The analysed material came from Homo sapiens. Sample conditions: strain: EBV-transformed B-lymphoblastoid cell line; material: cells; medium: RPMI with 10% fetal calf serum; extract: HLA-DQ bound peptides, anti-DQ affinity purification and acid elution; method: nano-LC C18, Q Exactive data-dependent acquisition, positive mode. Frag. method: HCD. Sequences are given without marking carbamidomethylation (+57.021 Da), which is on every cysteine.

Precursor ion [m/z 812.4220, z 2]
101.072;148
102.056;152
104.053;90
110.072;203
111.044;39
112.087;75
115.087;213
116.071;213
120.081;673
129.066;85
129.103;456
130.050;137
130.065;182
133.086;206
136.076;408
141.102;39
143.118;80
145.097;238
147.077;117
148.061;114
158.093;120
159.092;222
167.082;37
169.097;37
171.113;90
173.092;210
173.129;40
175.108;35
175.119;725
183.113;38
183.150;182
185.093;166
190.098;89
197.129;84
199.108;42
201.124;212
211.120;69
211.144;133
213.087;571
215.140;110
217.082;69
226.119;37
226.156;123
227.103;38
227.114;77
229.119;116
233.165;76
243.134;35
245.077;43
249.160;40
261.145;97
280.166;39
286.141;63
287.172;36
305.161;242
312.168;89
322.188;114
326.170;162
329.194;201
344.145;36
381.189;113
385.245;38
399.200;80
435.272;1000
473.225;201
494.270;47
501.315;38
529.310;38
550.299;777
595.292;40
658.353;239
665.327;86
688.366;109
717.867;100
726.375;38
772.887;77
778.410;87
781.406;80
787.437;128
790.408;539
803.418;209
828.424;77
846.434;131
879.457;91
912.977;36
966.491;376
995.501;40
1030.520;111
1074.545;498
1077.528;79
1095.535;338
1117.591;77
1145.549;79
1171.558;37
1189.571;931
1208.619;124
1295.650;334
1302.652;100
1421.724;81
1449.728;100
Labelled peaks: 435.272 = y3; 1189.571 = b11; 550.299 = y4; 175.119 = y1; 120.081 = immonium F; 1074.545 = b10; 966.491 = y8; 1095.535 = y9; 1295.650 = y11; 305.161 = y2-NH3; 658.353 = b6; 145.097 = a2; 201.124 = int SI; 173.092 = b2; 803.418 = precursor-H2O²⁺; 329.194 = b3; 102.056 = immonium E; 846.434 = b8; 1208.619 = y10; 158.093 = y1-NH3; 229.119 = int LD; 322.188 = y2; 215.140 = int TL; 717.867 = y12-NH3²⁺; 1449.728 = b13; 1302.652 = b12; 879.457 = y7; 312.168 = b3-NH3; 778.410 = y6; 665.327 = y5; 197.129 = int TL-H2O; 1421.724 = a13; 399.200 = b4-NH3; 1077.528 = y9-H2O; 828.424 = b8-H2O; 112.087 = immonium R-NH3; 217.082 = int ES; 595.292 = b11²⁺; 173.129 = int SI-CO; 183.113 = int SI-H2O; 529.310 = b5; 501.315 = a5; 726.375 = y12²⁺; 1171.558 = b11-H2O; 344.145 = int LDD; 243.134 = int IE
Peptide call: TARSIESTLDDLFR
Confidence: confident
Modifications: none
Formula: C69H114N20O25
Monoisotopic mass: 1622.8264 Da
Source protein: Agrin (AGRN, O00468)
Protein positions: 1165-1178